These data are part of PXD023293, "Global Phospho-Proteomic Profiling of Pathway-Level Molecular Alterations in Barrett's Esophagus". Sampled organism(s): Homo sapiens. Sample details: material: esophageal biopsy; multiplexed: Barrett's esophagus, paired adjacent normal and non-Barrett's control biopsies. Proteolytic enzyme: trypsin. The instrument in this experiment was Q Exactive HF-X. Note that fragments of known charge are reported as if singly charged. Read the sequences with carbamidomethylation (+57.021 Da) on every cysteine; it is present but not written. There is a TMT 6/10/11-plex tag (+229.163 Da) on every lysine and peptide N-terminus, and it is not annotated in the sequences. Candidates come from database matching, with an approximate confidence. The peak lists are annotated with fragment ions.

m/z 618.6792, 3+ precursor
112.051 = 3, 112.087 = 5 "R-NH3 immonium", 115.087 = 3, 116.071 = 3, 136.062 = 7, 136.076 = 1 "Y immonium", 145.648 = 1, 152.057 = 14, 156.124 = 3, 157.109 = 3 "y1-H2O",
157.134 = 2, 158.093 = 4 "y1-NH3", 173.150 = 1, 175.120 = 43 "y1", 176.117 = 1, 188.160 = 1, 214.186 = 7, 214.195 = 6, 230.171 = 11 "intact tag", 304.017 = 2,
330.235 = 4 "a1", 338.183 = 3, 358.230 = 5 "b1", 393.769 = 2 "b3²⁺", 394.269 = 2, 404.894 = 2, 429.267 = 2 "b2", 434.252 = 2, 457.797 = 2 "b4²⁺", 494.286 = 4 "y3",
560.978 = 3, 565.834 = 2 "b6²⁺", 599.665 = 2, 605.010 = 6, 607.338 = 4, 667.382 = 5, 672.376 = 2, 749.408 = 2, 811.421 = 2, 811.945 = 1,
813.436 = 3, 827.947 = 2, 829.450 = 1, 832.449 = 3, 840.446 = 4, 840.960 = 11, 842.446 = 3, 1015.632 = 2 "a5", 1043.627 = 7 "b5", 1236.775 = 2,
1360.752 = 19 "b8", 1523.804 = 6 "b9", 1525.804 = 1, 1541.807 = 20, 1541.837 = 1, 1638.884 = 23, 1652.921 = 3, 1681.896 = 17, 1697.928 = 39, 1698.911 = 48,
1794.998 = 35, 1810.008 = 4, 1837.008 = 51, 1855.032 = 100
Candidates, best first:
- QAKQESTEYRR (confident)
Precursor error: -0.2 ppm
Intensity explained: 21%
Cleavages seen: 9 of 10
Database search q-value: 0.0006
Taxon: Homo sapiens
Measured neutral mass: 1853.016 Da
Residues the ladder does not order: T7-E8